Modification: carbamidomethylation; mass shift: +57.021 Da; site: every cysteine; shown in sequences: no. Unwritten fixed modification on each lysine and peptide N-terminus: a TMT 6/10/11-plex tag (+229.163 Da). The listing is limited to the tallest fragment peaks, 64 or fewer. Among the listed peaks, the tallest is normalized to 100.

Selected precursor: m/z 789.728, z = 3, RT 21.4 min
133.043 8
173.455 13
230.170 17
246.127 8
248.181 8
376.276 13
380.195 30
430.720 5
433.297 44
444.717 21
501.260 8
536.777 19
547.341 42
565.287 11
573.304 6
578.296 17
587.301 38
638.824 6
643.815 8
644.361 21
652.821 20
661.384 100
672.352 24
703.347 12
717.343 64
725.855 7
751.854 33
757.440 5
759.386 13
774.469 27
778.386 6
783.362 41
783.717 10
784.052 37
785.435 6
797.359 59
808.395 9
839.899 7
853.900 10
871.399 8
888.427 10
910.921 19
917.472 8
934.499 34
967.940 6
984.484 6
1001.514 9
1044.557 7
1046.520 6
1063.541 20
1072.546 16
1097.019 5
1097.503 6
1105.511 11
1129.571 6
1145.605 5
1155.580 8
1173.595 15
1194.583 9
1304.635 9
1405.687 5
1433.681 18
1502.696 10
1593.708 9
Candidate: EREDEIATMECINNGK
How sure: confident
Modified residues: only the fixed ones
Share of listed intensity explained: 78%
Backbone bonds with an ion: 13 of 15
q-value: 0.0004
Protein's organism: Homo sapiens
Observed mass: 2366.162 Da
Annotated peaks: Imm-C(cam) 133.043; tag ion 230.170; y_1 376.276; b_4^2 380.195; y_2 433.297; b_5^2 444.717; b_6^2 501.260; b_7^2 536.777; y_3 547.341; b_8-H2O^2 578.296; b_8^2 587.301; b_9-H2O^2 643.815; b_3 644.361; b_9^2 652.821; y_4 661.384; b_10^2 717.343; y_5-NH3 757.440; b_4 759.386; y_5 774.469; parent-H2O^3 783.717; parent-NH3^3 784.052; b_11^2 797.359; b_12^2 853.900; b_5-NH3 871.399; b_5 888.427; b_13^2 910.921; y_6-NH3 917.472; y_6 934.499; b_14^2 967.940; b_6-NH3 984.484; b_6 1001.514; a_7 1044.557; y_7-NH3 1046.520; y_7 1063.541; b_7 1072.546; a_8 1145.605; b_8-H2O 1155.580; b_8 1173.595; y_8 1194.583; b_9 1304.635; a_10 1405.687; b_10 1433.681; b_11 1593.708

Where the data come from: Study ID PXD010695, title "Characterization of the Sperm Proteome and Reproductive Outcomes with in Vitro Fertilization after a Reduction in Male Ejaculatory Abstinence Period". The sample was obtained from Homo sapiens. The proteins underwent trypsin digestion. MS/MS on Orbitrap Fusion, fragmentation by HCD.